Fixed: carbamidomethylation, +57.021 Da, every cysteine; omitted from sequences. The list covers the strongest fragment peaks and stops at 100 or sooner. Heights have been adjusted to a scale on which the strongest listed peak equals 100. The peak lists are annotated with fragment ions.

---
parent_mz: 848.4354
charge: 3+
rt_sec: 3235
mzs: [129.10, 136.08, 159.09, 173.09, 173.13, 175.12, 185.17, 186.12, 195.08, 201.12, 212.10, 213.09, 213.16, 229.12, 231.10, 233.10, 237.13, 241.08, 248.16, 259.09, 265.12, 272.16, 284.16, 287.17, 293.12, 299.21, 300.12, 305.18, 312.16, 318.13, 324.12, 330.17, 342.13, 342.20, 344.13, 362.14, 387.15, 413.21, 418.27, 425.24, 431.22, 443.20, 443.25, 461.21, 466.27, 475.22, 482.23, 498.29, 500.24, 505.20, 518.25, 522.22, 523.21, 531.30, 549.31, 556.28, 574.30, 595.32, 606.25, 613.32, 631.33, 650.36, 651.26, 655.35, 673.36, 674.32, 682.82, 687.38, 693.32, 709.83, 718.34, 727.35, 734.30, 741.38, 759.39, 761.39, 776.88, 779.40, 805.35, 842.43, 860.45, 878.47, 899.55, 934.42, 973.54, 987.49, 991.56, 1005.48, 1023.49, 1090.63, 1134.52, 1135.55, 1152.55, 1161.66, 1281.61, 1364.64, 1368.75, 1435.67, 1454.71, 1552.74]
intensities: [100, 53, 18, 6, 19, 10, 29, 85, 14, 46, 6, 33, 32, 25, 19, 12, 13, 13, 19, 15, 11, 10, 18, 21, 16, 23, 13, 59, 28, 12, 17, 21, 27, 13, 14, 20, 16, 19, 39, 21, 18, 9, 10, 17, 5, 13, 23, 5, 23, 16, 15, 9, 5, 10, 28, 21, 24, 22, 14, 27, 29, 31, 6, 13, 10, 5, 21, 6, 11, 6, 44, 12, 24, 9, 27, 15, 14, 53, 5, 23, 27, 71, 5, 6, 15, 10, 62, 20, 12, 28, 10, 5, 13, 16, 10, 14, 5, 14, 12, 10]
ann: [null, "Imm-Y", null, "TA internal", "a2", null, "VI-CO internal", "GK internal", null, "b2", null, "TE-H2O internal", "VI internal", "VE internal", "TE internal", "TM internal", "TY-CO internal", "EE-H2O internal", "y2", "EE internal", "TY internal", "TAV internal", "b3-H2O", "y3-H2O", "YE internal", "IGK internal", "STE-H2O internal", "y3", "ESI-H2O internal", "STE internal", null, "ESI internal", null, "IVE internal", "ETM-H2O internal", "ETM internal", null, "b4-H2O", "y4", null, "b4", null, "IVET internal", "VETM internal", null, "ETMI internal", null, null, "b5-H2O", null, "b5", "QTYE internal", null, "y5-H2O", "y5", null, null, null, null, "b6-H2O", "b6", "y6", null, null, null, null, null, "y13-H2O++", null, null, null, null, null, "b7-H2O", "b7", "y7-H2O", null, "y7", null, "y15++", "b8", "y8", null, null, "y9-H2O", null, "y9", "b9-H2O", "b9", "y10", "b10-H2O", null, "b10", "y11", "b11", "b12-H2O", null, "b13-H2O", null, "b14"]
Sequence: ISTESIQTYEETAVIVETMIGKT (prob. 0.99)
Modified residues: none | Elemental formula: C110H183N25O41S | Calculated mass: 2542.2724 Da | Precursor mass error: +4.7 ppm | Share of listed intensity explained: 71% | Bonds covered: 19 of 22 | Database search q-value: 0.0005 | From protein: Filensin (BFSP1, Q12934) | Residues: 631-653 | Organism: Homo sapiens | Order taken from the database: I1-S2, T3-E4, K22-T23

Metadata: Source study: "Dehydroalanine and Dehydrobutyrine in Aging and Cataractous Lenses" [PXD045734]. The origin of the sample is Homo sapiens. The protease here was trypsin. Fragmentation was carried out by HCD, with Q Exactive as the instrument.